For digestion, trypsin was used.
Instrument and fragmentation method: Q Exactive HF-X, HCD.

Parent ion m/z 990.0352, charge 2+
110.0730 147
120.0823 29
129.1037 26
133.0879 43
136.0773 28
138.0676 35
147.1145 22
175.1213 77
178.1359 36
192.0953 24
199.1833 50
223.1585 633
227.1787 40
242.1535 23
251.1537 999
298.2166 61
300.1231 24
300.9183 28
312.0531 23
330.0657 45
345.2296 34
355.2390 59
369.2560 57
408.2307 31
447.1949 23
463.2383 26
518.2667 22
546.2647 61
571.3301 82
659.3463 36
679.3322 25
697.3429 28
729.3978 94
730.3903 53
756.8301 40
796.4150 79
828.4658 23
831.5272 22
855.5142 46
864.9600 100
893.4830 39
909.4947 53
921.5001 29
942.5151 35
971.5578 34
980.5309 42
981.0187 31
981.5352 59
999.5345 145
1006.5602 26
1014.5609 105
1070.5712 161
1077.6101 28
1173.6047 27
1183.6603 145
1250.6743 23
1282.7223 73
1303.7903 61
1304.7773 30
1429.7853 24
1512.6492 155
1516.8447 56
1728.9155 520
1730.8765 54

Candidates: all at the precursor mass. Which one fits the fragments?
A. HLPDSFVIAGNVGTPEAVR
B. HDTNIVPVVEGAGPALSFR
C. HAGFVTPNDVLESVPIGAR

A

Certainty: 99%
Fragment ions: {"175.12": "y1", "345.23": "y3", "571.33": "y5", "729.40": "y7", "828.47": "y8", "942.52": "y9", "999.53": "y10", "1070.57": "y11", "1183.66": "y12", "1282.72": "y13", "1429.79": "y14", "1516.84": "y15", "1728.92": "y17", "864.96": "y17++", "921.50": "y18++", "251.15": "b2", "463.24": "b4", "697.34": "b6", "796.42": "b7", "909.49": "b8", "980.53": "b9", "1250.67": "b12", "679.33": "b6-H2O", "223.16": "a2", "981.02": "p-H2O++", "242.15": "internal IAG", "300.12": "internal PDS", "447.19": "internal PDSF", "546.26": "internal PDSFV", "659.35": "internal PDSFVI", "110.07": "immonium H", "120.08": "immonium F"}